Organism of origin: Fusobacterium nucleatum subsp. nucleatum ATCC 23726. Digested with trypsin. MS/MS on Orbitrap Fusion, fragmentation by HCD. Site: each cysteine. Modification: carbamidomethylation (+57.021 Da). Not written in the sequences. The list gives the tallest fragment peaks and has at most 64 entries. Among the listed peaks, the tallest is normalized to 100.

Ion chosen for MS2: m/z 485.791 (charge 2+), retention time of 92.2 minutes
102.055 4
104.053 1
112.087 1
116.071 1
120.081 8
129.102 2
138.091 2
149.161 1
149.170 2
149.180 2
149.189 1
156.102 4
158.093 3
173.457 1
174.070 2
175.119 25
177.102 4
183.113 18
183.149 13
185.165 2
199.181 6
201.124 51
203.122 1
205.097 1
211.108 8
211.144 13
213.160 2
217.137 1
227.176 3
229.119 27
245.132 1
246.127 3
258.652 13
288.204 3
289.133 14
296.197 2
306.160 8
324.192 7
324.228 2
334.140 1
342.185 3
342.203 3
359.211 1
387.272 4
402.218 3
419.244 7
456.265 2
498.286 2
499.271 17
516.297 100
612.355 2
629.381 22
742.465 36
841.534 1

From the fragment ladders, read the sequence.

Neutral mass 969.567 Da (precursor m/z 485.791, 2+).

y-ion ladder, read starting at the C-terminus, from H2O plus a proton (19.018):
y1 175.119: +156.101 = R
y2 306.160: +131.041 = M
y3 419.244: +113.084 = L/I
y4 516.297: +97.053 = P
y5 629.381: +113.084 = L/I
y6 742.465: +113.084 = L/I
y7 841.534: +99.069 = V
From the end of the y ladder to the whole peptide (MH+): 129.04 = E

We read the b series from the N-terminus, starting from a proton (1.007):
b2 229.119: +228.112 = a gap consistent with D + L/I, or E + V, or M + P
b3 342.203: +113.084 = L/I

The sequence assigned to this spectrum is EVLLPIMR, and its computed mass is 969.568 Da. The mass differences alone cannot distinguish L from I.

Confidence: 0.99
Peak identities: 516.297 = y4, 201.124 = a2, 742.465 = y6, 229.119 = b2, 175.119 = y1, 629.381 = y5, 499.271 = y4-17, 289.133 = y2-17, 183.149 = LP-28 internal, 211.144 = LP internal, 258.652 = y4^2+, 211.108 = b2-18, 306.160 = y2, 419.244 = y3, 324.192 = b3-18, 199.181 = LL-28 internal, 102.055 = a1, 342.203 = b3, 158.093 = y1-17, 342.185 = PIM internal, 227.176 = LL internal, 402.218 = y3-17, 498.286 = y4-18, 324.228 = LLP internal, 612.355 = y5-17, 213.160 = VL internal, 185.165 = VL-28 internal, 104.053 = imm M, 245.132 = IM internal, 112.087 = imm R-17, 217.137 = IM-28 internal, 841.534 = y7